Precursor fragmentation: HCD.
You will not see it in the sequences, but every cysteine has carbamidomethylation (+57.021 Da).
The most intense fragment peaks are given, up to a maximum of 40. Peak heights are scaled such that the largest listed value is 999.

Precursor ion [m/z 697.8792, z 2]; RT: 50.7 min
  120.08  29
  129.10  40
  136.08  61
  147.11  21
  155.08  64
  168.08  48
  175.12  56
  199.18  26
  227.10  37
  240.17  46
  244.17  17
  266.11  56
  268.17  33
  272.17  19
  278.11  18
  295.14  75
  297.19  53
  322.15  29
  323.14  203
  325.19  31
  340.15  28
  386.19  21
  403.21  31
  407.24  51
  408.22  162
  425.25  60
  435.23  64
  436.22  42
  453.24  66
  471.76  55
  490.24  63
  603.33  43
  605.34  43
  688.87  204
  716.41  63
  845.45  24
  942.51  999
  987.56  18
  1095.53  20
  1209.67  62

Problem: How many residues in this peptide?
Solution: Number of residues: 13.

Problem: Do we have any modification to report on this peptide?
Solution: Nope.

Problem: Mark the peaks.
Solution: 175.12 [y1], 403.21 [y3], 490.24 [y4], 603.33 [y5], 716.41 [y6], 845.45 [y7], 942.51 [y8], 471.76 [y8²⁺], 1209.67 [y11], 605.34 [y11²⁺], 453.24 [b5], 386.19 [y3-NH3], 168.08 [b2-H2O], 266.11 [b3-NH3], 322.15 [b4-H2O], 323.14 [b4-NH3], 435.23 [b5-H2O], 436.22 [b5-NH3], 425.25 [a5], 688.87 [precursor-H2O²⁺], 155.08 [internal-GP], 227.10 [internal-PE], 268.17 [internal-PGI], 325.19 [internal-GPGI]

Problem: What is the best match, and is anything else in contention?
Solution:
1. QGPGIPELLSPMR: 99%

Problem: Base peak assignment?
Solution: The signal at m/z 942.51 is annotated y8: the last 8 residues (PELLSPMR), charge 1+.

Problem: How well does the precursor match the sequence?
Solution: A theoretical m/z of 697.8767 puts the error at +3.6 ppm.

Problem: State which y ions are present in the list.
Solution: y1, y3, y4, y5, y6, y7, y8 and y11.